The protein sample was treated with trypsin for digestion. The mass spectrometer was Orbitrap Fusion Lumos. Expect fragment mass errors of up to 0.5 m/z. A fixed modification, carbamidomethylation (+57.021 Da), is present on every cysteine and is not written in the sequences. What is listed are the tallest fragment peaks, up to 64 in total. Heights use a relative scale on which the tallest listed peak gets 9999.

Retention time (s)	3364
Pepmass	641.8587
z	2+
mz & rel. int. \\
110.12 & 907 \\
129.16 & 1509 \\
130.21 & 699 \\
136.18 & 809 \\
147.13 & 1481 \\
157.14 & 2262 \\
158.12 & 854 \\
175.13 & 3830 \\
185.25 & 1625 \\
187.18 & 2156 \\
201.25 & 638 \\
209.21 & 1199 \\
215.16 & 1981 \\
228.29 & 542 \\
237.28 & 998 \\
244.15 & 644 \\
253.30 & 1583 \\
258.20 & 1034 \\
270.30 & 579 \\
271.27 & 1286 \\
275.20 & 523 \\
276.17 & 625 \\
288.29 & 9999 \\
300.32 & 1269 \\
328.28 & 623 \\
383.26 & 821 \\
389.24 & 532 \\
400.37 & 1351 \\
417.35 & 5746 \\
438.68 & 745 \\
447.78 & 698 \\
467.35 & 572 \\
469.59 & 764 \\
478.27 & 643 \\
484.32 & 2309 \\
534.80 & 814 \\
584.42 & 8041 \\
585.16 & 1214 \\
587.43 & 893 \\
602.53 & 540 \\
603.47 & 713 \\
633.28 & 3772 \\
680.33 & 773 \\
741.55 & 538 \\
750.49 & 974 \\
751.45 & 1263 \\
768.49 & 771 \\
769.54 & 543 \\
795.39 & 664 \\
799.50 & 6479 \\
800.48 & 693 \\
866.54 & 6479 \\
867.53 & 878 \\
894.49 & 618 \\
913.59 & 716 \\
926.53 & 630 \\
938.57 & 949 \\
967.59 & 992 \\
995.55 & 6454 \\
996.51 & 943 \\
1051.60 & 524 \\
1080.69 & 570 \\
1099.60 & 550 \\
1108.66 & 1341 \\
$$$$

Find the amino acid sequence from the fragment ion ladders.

A neutral mass of 1281.703 Da follows from the precursor at m/z 641.8587 with charge 2+.

y series read C-terminus first; origin at water plus a proton (19.018):
y1 175.13: +156.11 = R
y2 288.29: +113.16 = L/I
y3 417.35: +129.06 = E
y? 603.47: +186.12 = a gap, perhaps W, or A + D, or E + G, or S + V
y? 799.50: +196.03 = a gap, perhaps P + V
Gap between the last y ion and the whole peptide (MH+): 483.21 = an open gap

b ladder from the N-terminus, baseline proton = 1.007:
b2 215.16: +214.15 = a gap, perhaps D + V, or L/I + T
b3 328.28: +113.12 = L/I
b4 484.32: +156.04 = R
b6 680.33: +196.01 = a gap, perhaps P + V
b7 751.45: +71.12 = A
b8 866.54: +115.09 = D
b9 995.55: +129.01 = E
b10 1108.66: +113.11 = L/I
The whole peptide (MH+ - H2O) lies 156.04 above the last b ion, matching R

That gives <gap 214.15>LR<gap 196.01>ADELR; these steps do not settle the rest. L = Leu or Ile.

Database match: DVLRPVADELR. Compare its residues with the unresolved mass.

Gap 214.15 -> DV (214.095)
Gap 196.01 -> PV (196.121)
Calculated mass 1281.704 Da; observed 1281.703 Da.

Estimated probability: 99%
Marked peaks: 157.14 = y1-H2O | 175.13 = y1 | 187.18 = a2 | 215.16 = b2 | 270.30 = y2-H2O | 271.27 = y2-NH3 | 288.29 = y2 | 300.32 = a3 | 328.28 = b3 | 400.37 = y7++ or y3-NH3 | 417.35 = y3 | 467.35 = b4-NH3 | 478.27 = y8++ | 484.32 = b4 | 534.80 = y9++ | 584.42 = y10++ | 603.47 = y5 | 633.28 = parent-H2O++ | 680.33 = b6 | 751.45 = b7 | 799.50 = y7 | 800.48 = y7 iso1 | 866.54 = b8 | 867.53 = b8 iso1 | 938.57 = y8-NH3 | 967.59 = a9 | 995.55 = b9 | 996.51 = b9 iso1 | 1051.60 = y9-NH3 | 1080.69 = a10 | 1108.66 = b10